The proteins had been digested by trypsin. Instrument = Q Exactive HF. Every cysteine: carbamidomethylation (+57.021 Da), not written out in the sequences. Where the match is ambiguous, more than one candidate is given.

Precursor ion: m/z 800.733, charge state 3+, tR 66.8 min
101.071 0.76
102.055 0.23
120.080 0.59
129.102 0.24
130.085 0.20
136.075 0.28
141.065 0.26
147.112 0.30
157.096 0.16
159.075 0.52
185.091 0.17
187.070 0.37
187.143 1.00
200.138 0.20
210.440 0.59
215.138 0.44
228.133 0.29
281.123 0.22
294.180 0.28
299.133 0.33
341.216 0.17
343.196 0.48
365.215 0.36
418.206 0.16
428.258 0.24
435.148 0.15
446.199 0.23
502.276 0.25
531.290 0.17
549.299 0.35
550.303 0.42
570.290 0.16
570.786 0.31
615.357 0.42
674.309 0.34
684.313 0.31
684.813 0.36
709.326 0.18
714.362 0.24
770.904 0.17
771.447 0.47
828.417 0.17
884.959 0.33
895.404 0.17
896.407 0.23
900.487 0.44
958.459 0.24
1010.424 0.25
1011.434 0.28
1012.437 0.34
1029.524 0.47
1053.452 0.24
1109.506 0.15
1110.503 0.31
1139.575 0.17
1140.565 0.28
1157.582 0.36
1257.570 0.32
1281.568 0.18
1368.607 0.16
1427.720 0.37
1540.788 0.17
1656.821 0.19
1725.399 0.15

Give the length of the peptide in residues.
It contains 23 residues.

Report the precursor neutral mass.
Mass (neutral) 2399.177 Da, computed as (m/z − 1.00728) × 3.

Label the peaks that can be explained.
101.071 = Q immonium; 120.080 = F immonium; 159.075 = a2; 1029.524 = y9; 771.447 = y7; 900.487 = y8; 615.357 = y5; 187.070 = b2; 1427.720 = y14; 1157.582 = y10; 365.215 = y3; 674.309 = int(PSNFLD); 884.959 = y17++; 299.133 = int(PSN); 570.786 = y10-NH3++; 147.112 = y1; 228.133 = int(LGG); 1140.565 = y10-NH3; 294.180 = y2; 502.276 = y4; 129.102 = y1-H2O; 714.362 = y14++; 102.055 = E immonium; 446.199 = int(PSNF); 281.123 = int(PSN-H2O); 130.085 = y1-NH3; 1540.788 = y15; 1139.575 = y10-H2O; 828.417 = y16++; 770.904 = y15++; 570.290 = y10-H2O++

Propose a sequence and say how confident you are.
1. GEPSNFLDLGGGVQEEGVLHAFK [high, 99%]
Apparently also in the isolation window: TIQFVDWCPTGFK/2 at m/z 799.89, with 215.138 = b2; 343.196 = b3; 549.299 = y5; 709.326 = y6; 895.404 = y7; 1109.506 = y9